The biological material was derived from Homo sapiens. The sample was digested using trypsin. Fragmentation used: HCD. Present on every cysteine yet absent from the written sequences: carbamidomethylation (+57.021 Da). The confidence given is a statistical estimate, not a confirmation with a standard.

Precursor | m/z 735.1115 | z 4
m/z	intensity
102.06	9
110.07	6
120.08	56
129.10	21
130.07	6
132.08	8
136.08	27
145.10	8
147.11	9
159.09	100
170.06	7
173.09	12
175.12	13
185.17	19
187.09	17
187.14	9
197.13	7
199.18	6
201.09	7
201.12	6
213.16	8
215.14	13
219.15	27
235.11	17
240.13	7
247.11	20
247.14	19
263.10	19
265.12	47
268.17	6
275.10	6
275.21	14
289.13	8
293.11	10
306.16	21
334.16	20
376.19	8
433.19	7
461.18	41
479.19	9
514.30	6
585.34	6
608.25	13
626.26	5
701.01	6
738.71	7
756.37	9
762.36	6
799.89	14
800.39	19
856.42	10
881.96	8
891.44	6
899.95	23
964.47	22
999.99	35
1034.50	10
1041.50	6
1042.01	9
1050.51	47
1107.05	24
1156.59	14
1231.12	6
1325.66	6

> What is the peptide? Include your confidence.
EYWFVLTAESLSWYKDEEEKEKK (99%)

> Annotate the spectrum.
W immonium (159.09), F immonium (120.08), a_2 (265.12), y_17^2 (1050.51), b_3-H2O (461.18), y_16^2 (999.99), internal-FV-CO (219.15), Y immonium (136.08), y_18^2 (1107.05), y_14^2 (899.95), y_15^2 (964.47), internal-WF-CO (306.16), y_1-H2O (129.10), internal-WF (334.16), internal-FV (247.14), internal-VL-CO (185.17), y_12^2+i (800.39), y_19^2 (1156.59), y_12^2 (799.89), y_2 (275.21), b_4-H2O (608.25), internal-LT (215.14), internal-TA (173.09), b_2 (293.11), y_13^2 (856.42), y_8 (1034.50), y_1 (147.11), y_17-NH3^2 (1042.01), b_3 (479.19), a_1 (102.06), y_11^2 (756.37), internal-LT-CO (187.14), internal-VL (213.16), internal-TA-CO (145.10), internal-LT-H2O (197.13), internal-AE (201.09), y_17-H2O^2 (1041.50), y_10 (1325.66), b_2-H2O (275.10), internal-SL (201.12), b_4 (626.26)

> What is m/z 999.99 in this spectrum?
Peak at m/z 999.99, assigned y_16^2: the last 16 residues (AESLSWYKDEEEKEKK), charge 2+.

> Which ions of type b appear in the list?
b2, b3 and b4.

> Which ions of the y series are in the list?
y1, y2, y8, y10, y11, y12, y13, y14, y15, y16, y17, y18 and y19.

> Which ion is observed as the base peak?
Assignment for m/z 159.09: W immonium, i.e. the immonium ion of tryptophan.